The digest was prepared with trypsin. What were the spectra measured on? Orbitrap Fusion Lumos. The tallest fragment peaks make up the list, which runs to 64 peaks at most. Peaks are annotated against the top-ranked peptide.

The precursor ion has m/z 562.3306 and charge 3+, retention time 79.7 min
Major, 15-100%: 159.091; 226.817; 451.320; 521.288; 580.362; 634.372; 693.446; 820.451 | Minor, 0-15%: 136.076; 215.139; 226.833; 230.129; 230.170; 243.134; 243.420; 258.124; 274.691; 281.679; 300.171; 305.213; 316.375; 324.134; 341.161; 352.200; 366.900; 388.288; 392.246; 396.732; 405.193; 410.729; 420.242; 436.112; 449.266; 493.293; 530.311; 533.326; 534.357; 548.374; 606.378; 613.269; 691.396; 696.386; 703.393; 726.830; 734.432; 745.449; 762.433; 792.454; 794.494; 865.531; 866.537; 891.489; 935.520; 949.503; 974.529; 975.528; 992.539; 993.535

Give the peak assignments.
451.320 → y1
580.362 → y2
693.446 → y3
794.494 → y4
865.531 → y5
392.246 → b1
521.288 → b2
634.372 → b3
820.451 → b4
891.489 → b5
992.539 → b6
281.679 → y2-H2O 2+
974.529 → b6-H2O
493.293 → a2
606.378 → a3
792.454 → a4
215.139 → int. TL
230.129 → int. WA-CO
243.134 → int. EL
258.124 → int. WA
300.171 → int. LW
159.091 → W immonium
305.213 → cleaved tag
866.537 → y5 isotope
975.528 → b6-H2O isotope

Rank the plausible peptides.
(+304.21)-SELWATLEK(+304.21)
Estimated confidence: 99%

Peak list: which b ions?
b1, b2, b3, b4, b5 and b6.

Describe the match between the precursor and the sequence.
Theoretical m/z = 562.3304, thus error = +0.4 ppm.

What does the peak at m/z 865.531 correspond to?
The signal at m/z 865.531 corresponds to y5, namely the last 5 residues (ATLEK), charge 1+.

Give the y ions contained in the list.
y1, y2, y3, y4 and y5.